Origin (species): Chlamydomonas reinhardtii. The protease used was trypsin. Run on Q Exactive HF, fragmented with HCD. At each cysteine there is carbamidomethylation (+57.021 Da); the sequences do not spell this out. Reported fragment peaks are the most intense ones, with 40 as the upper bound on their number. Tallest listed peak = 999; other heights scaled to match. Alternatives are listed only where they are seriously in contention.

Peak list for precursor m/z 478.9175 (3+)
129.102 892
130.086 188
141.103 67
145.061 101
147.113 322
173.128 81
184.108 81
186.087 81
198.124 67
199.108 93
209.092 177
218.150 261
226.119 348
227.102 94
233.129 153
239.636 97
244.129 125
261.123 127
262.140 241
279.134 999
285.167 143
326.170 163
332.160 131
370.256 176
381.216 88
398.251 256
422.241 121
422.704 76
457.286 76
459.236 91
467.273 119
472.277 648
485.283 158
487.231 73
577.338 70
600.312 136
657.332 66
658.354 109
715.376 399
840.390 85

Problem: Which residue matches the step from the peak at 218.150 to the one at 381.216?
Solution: The gap is 163.066, which matches tyrosine (Y), residue mass 163.063.

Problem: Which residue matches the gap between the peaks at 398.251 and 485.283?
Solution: The spacing of 87.032 matches serine (S), whose residue mass is 87.032.

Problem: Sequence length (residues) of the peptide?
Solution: Its length is 15 residues.

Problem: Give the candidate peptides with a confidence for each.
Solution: RGALSN(deam)GGGSVPYAK
ID confidence: near certain

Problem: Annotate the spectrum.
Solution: 129.102: y1-H2O, 130.086: y1-NH3, 147.113: y1, 218.150: y2, 226.119: int(GSV-H2O), 239.636: y4²⁺, 244.129: int(GSV), 285.167: b3, 332.160: int(PYA), 370.256: a4, 381.216: y3, 398.251: b4, 457.286: a5, 467.273: b5-H2O, 485.283: b5, 577.338: y5, 600.312: b6, 657.332: b7, 840.390: b10-H2O

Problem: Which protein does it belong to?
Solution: Flagellar associated protein (CHLRE_14g614850v5, A0A2K3CXH6), residues 1625 to 1639.

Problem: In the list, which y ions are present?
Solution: y1, y2, y3, y4 and y5.